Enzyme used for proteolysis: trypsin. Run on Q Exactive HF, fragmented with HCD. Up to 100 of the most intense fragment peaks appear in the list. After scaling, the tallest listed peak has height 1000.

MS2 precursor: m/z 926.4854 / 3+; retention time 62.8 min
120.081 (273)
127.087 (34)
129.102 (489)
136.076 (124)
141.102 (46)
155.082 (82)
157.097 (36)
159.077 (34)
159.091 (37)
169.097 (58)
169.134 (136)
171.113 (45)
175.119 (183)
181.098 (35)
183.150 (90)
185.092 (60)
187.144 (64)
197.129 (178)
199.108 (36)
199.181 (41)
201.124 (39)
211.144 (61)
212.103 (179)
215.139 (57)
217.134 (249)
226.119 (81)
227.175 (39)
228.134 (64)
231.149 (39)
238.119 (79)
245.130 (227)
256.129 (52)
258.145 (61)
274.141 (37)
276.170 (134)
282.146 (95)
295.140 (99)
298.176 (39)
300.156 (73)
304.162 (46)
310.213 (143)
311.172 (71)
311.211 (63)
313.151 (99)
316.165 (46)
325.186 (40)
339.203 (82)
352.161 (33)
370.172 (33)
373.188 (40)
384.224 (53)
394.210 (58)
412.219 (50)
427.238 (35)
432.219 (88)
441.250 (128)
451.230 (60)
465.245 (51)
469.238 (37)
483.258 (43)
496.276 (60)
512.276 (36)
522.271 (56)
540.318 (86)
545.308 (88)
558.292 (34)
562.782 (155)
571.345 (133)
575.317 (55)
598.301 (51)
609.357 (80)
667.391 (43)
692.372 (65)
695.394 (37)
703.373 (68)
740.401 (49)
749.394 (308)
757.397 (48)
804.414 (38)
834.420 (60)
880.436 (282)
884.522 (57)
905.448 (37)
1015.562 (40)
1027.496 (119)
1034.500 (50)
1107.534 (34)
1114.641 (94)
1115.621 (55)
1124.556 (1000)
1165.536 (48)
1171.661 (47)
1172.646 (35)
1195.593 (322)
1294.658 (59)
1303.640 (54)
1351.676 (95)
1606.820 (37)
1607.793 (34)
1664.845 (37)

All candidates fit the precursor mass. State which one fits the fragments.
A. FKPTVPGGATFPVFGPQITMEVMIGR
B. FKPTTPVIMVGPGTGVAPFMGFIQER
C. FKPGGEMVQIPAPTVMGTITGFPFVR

Result: B, FKPTTPVIMVGPGTGVAPFMGFIQER.

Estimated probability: 0.99
Assignments: y1 (175.12), y2 (304.16), y3 (432.22), y4 (545.31), y5 (692.37), y6 (749.39), y7 (880.44), y8 (1027.50), y9 (1124.56), y9^2 (562.78), y10 (1195.59), y10^2 (598.30), y11 (1294.66), y12 (1351.68), y15 (1606.82), b2 (276.17), b5 (575.32), b8 (884.52), b9 (1015.56), b10 (1114.64), b11 (1171.66), y9-17 (1107.53), b5-17 (558.29), int(GPG) (212.10), int(GVA) (228.13), int(PGT-18) (238.12), int(PGT) (256.13), int(TGV) (258.15), int(PTT-18) (282.15), int(TPV) (298.18), int(PTT) (300.16), int(PVI) (310.21), int(VGPG) (311.17), int(GPGT) (313.15), int(APF) (316.17), int(GVAP) (325.19), int(PGTGV) (412.22), int(PVIM) (441.25), int(PGTGVA) (483.26), int(PTTPV) (496.28), int(PVIMV) (540.32), int(PTTPVI) (609.36), Imm-F (120.08)